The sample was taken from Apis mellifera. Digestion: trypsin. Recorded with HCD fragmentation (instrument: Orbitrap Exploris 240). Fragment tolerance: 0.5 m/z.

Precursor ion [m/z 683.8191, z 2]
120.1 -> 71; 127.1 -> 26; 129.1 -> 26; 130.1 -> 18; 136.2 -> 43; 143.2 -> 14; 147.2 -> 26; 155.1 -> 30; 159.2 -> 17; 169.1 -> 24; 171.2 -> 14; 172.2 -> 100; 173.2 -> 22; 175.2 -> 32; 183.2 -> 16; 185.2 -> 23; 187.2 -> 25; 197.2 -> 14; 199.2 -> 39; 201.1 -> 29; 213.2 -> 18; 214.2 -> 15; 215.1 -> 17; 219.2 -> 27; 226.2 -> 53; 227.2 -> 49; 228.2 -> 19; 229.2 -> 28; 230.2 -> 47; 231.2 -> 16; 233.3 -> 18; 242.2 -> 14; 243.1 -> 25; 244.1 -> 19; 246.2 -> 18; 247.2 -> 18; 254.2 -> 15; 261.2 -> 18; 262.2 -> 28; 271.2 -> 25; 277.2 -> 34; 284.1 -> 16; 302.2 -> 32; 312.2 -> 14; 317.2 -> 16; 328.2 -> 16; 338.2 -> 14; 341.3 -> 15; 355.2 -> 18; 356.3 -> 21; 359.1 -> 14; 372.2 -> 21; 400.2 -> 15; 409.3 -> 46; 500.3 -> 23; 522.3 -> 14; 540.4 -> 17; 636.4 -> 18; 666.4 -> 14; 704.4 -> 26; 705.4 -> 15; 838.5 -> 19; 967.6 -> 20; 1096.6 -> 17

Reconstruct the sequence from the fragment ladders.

With a charge of 2+, the precursor at m/z 683.8191 amounts to 1365.624 Da as a neutral molecule.

We read the y series from the C-terminus, starting from water plus a proton (19.018):
y1 147.2: +128.2 = K/Q
y2 262.2: +115.0 = D
y3 409.3: +147.1 = F
y4 522.3: +113.0 = L/I
y5 636.4: +114.1 = N
y7 838.5: +202.1 = possibly A + M, or C + V, or D + S, or T + T
y8 967.6: +129.1 = E
y9 1096.6: +129.0 = E
From the final y ion to the full peptide (MH+): 270.0 = possibly N + R

Take a proton (1.007) as the start and read the b series from the N-terminus:
b2 172.2: +171.2 = possibly G + N
b3 271.2: +99.0 = V
b4 400.2: +129.0 = E

Reading, N- to C-terminus: <171.2>VEE<202.1>NLFD(K/Q) (unresolved stretches are given as masses). Leu and Ile weigh the same, so both are written L.

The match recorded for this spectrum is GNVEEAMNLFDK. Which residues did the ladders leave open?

GN accounts for the 171.2 gap (calc. 171.064).
AM accounts for the 202.1 gap (calc. 202.078).
The whole peptide comes to 1365.623 Da, against 1365.624 measured.

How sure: 0.99
Ion assignments: 120.1 -> immonium F; 129.1 -> y1-H2O; 147.2 -> y1; 155.1 -> b2-NH3; 172.2 -> b2; 243.1 -> a3; 254.2 -> b3-NH3; 262.2 -> y2; 271.2 -> b3; 372.2 -> a4; 400.2 -> b4; 409.3 -> y3; 522.3 -> y4; 636.4 -> y5; 838.5 -> y7; 967.6 -> y8; 1096.6 -> y9